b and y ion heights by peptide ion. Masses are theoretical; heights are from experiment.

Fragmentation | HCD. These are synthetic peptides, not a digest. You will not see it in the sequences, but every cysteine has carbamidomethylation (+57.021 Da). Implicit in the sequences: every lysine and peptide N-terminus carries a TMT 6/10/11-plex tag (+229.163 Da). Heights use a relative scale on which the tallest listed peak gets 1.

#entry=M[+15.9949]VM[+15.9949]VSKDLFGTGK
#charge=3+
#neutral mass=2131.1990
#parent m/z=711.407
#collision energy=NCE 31
"mass","Relative","ion"
"851.519","1.000","y6"
"591.366","0.765","y4"
"641.351","0.706","b7^2"
"738.435","0.588","y5"
"697.893","0.412","b8^2"
"878.508","0.412","y12^2"
"377.206","0.294","b1"
"433.297","0.235","y2"
"662.405","0.235","y8^2"
"705.922","0.235","y9^2"
"771.427","0.235","b9^2"
"828.973","0.235","y11^2"
"966.546","0.235","y7"
"755.456","0.177","y10^2"
"376.276","0.118","y1"
"476.274","0.118","b2"
"534.345","0.118","y3"
"850.462","0.118","b11^2"

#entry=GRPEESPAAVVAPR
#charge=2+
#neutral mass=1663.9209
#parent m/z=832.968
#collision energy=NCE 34
"mass","Relative","ion"
"612.333","1.000","b10^2"
"661.867","0.813","b11^2"
"697.385","0.733","b12^2"
"443.293","0.667","b2"
"1222.643","0.586","y12"
"562.799","0.533","b9^2"
"1223.658","0.400","b10"
"867.505","0.360","y9"
"272.172","0.293","y2"
"798.431","0.280","b5"
"175.119","0.240","y1"
"669.388","0.213","b4"
"996.547","0.213","y10"
"1393.764","0.173","b12"
"780.473","0.147","y8"
"343.209","0.107","y3"
"563.299","0.107","y11^2"
"689.875","0.107","y13^2"
"1490.816","0.093","b13"
"442.277","0.080","y4"
"1322.727","0.080","b11"
"527.280","0.067","b8^2"
"885.463","0.053","b6"
"1124.590","0.053","b9"
"287.192","0.040","b1"
"541.346","0.040","y5"
"1125.590","0.040","y11"

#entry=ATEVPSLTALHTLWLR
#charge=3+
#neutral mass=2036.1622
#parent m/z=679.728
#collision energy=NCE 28
"mass","Relative","ion"
"630.366","1.000","b4"
"825.473","0.960","y6"
"688.414","0.670","y5"
"413.240","0.450","y6^2"
"938.557","0.330","y7"
"675.385","0.320","b11^2"
"814.451","0.310","b6"
"704.409","0.270","y12^2"
"1110.642","0.270","y9"
"1009.594","0.260","y8"
"531.298","0.210","b3"
"555.825","0.210","y9^2"
"1212.704","0.210","b10"
"1099.620","0.200","b9"
"587.366","0.180","y4"
"725.909","0.170","b12^2"
"474.282","0.160","y3"
"175.119","0.150","y1"
"469.782","0.140","y7^2"
"927.535","0.140","b7"
"505.301","0.120","y8^2"
"612.367","0.100","y10^2"
"1028.583","0.080","b8"
"782.451","0.070","b13^2"
"932.033","0.070","b15^2"
"288.203","0.060","y2"
"875.490","0.050","b14^2"
"1407.811","0.050","y12"
"753.943","0.040","y13^2"
"1310.758","0.040","y11"

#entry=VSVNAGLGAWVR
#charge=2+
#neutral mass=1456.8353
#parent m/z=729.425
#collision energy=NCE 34
"mass","Relative","ion"
"329.239","1.000","b1"
"175.119","0.920","y1"
"1129.611","0.580","y11"
"416.271","0.490","b2"
"998.583","0.350","b9"
"757.441","0.280","b6"
"515.339","0.240","b3"
"629.382","0.240","b4"
"943.511","0.240","y9"
"758.431","0.230","y7"
"700.419","0.180","b5"
"927.546","0.160","b8"
"870.525","0.140","b7"
"829.468","0.130","y8"
"1042.579","0.120","y10"
"588.325","0.110","y5"
"274.187","0.090","y2"
"1184.662","0.090","b10"
"1283.731","0.090","b11"
"701.409","0.080","y6"
"460.267","0.070","y3"
"531.304","0.040","y4"
"379.719","0.030","y7^2"

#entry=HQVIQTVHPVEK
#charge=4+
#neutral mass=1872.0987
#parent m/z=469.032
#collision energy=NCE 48
"mass","Relative","ion"
"367.229","1.000","b1"
"495.288","0.610","b2"
"701.440","0.470","y4"
"505.318","0.450","y2"
"248.147","0.330","b2^2"
"376.276","0.330","y1"
"604.387","0.240","y3"
"594.356","0.230","b3"
"184.118","0.140","b1^2"
"297.682","0.090","b3^2"
"707.440","0.060","b4"
"351.223","0.030","y4^2"
"354.224","0.030","b4^2"
"418.253","0.020","b5^2"
"835.499","0.020","b5"
"838.498","0.020","y5"
"419.753","0.010","y5^2"

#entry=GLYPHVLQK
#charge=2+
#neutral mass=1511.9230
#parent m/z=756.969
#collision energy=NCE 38
"mass","Relative","ion"
"563.339","1.000","b3"
"400.276","0.940","b2"
"617.418","0.700","y3"
"950.598","0.610","y6"
"376.276","0.450","y1"
"504.334","0.410","y2"
"797.451","0.350","b5"
"287.192","0.330","b1"
"716.487","0.310","y4"
"896.519","0.200","b6"
"853.546","0.150","y5"
"475.803","0.110","y6^2"
"399.229","0.090","b5^2"
"427.276","0.080","y5^2"
"1009.603","0.080","b7"
"1113.662","0.080","y7"
"448.763","0.040","b6^2"
"660.392","0.040","b4"
"1137.662","0.040","b8"
"557.335","0.020","y7^2"
"1226.746","0.010","y8"

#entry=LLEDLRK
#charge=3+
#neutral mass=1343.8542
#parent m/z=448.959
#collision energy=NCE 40
"mass","Relative","ion"
"323.234","1.000","y3^2"
"700.408","0.500","b4"
"376.276","0.330","y1"
"343.254","0.270","b1"
"456.338","0.170","b2"
"585.381","0.170","b3"
"266.692","0.030","y2^2"
"380.748","0.030","y4^2"
"501.811","0.030","y6^2"
"813.492","0.020","b5"
"485.300","0.010","b6^2"
"645.461","0.010","y3"

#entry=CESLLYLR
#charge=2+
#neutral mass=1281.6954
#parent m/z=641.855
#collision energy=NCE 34
"mass","Relative","ion"
"175.119","1.000","y1"
"832.444","0.610","b5"
"719.360","0.470","b4"
"995.507","0.330","b6"
"519.243","0.220","b2"
"764.466","0.190","y6"
"390.201","0.180","b1"
"606.275","0.170","b3"
"1108.591","0.130","b7"
"893.509","0.100","y7"
"288.203","0.080","y2"
"451.266","0.060","y3"
"564.350","0.050","y4"
"677.434","0.040","y5"

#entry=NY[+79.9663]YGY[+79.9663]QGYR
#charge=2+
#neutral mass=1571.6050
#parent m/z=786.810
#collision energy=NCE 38
"mass","Relative","ion"
"175.119","1.000","y1"
"344.213","0.480","b1"
"807.328","0.400","b4"
"338.182","0.320","y2"
"395.204","0.320","y3"
"587.243","0.280","b2"
"750.306","0.250","b3"
"986.377","0.210","y7"
"823.313","0.190","y6"
"1050.357","0.180","b5"
"523.262","0.160","y4"
"1235.437","0.140","b7"
"1398.501","0.140","b8"
"1178.416","0.120","b6"
"1229.406","0.080","y8"
"766.292","0.070","y5"

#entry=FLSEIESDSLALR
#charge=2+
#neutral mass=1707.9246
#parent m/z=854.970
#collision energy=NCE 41
"mass","Relative","ion"
"559.356","1.000","y5"
"377.239","0.630","b1"
"175.119","0.570","y1"
"706.397","0.570","b4"
"490.323","0.270","b2"
"819.481","0.260","b5"
"1219.616","0.260","y11"
"1150.583","0.210","b8"
"577.355","0.200","b3"
"761.415","0.200","y7"
"948.524","0.190","b6"
"1332.701","0.160","y12"
"1003.542","0.130","y9"
"1237.615","0.110","b9"
"890.458","0.090","y8"
"1132.584","0.080","y10"
"288.203","0.070","y2"
"359.240","0.070","y3"
"472.324","0.060","y4"
"1534.820","0.050","b12"
"674.383","0.040","y6"
"1035.556","0.040","b7"
"1350.699","0.020","b10"
"1421.736","0.020","b11"

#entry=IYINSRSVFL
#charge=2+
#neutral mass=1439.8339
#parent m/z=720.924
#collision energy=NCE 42
"mass","Relative","ion"
"506.318","1.000","b2"
"343.254","0.960","b1"
"619.402","0.650","b3"
"1098.594","0.560","y9"
"733.445","0.500","b4"
"488.793","0.360","b6^2"
"279.170","0.340","y2"
"822.447","0.270","y7"
"820.477","0.230","b5"
"935.531","0.220","y8"
"532.309","0.180","b7^2"
"708.404","0.120","y6"
"581.843","0.110","b8^2"
"621.372","0.090","y5"
"655.377","0.060","b9^2"
"132.102","0.050","y1"